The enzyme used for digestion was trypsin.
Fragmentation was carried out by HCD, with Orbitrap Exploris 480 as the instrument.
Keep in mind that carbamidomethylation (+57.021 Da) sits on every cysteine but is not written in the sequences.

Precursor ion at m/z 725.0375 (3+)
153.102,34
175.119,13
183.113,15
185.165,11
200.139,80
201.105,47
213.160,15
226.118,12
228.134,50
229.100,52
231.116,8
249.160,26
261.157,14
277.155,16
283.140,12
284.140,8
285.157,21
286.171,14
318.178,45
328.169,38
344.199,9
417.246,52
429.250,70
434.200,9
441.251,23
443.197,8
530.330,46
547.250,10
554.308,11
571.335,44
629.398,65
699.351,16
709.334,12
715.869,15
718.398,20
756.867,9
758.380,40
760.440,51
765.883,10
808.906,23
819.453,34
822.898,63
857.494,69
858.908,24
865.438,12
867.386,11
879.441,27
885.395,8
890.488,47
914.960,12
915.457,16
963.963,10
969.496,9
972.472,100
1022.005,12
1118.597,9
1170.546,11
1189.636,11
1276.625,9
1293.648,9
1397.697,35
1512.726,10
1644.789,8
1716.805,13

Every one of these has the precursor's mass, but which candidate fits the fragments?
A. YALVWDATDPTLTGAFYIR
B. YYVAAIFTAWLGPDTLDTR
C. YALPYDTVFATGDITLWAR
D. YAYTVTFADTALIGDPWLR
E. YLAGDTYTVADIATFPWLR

Answer: E
The number of matched b and y ions is 1 for A, 1 for B, 1 for C, 3 for D and 10 for E.

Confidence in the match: confident, 99%
Annotated peaks: 175.119 is y1, 571.335 is y4, 286.171 is y4(2+), 718.398 is y5, 819.453 is y6, 890.488 is y7, 1118.597 is y9, 1189.636 is y10, 277.155 is b2, 885.395 is b8, 554.308 is y4-NH3, 867.386 is b8-H2O, 249.160 is a2